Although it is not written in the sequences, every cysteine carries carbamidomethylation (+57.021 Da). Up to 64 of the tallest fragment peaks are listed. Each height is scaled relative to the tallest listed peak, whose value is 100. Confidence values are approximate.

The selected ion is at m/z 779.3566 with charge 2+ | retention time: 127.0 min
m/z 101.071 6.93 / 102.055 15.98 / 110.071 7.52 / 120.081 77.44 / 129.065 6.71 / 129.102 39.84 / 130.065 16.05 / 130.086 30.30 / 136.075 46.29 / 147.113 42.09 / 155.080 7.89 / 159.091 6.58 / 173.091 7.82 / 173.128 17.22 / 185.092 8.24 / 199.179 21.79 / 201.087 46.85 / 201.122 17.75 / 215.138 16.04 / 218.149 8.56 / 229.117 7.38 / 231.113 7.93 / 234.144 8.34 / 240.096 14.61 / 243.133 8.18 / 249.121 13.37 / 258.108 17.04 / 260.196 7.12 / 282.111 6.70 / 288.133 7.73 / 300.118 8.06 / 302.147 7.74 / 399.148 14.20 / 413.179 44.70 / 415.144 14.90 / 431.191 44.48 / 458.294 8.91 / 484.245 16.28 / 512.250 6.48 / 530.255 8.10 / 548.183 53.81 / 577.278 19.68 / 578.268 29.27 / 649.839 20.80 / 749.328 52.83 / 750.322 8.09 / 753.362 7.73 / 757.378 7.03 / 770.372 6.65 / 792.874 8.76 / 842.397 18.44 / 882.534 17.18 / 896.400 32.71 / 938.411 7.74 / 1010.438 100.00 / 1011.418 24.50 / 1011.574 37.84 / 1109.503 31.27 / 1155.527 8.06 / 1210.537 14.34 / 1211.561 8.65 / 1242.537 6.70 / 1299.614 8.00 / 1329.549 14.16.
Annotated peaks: 147.113 = y1 +K, 218.149 = y2 +A, 577.278 = y5 +TEE, 749.328 = y7 +GD, 896.400 = y8 +F, 1010.438 = y9 +N, 1109.503 = y10 +V, 201.087 = b2 +EA, 129.102 = y1-H2O, 130.086 = y1-NH3, 201.122 = y2-NH3, 431.191 = b4-H2O, 530.255 = b5-H2O, 102.055 = a1, 173.091 = a2, 231.113 = int FT-H2O, 249.121 = int FT, 120.081 = imm(F)
Leading candidate: EAFTVNFGDTEEAK (99%)
Modified residues: none; Theoretical neutral mass: 1556.6995 Da; Mass error: -0.5 ppm; Cleavages seen: 8 of 13; Protein match: Alpha-1-antitrypsin (SERPINA1, P01009); Protein positions: 165-178; Protein's organism: Homo sapiens

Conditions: Source species: Homo sapiens. Sample conditions: material: colorectal tissue, microdissected cells (FFPE); clinical group: normal mucosa. Acquired with HCD fragmentation.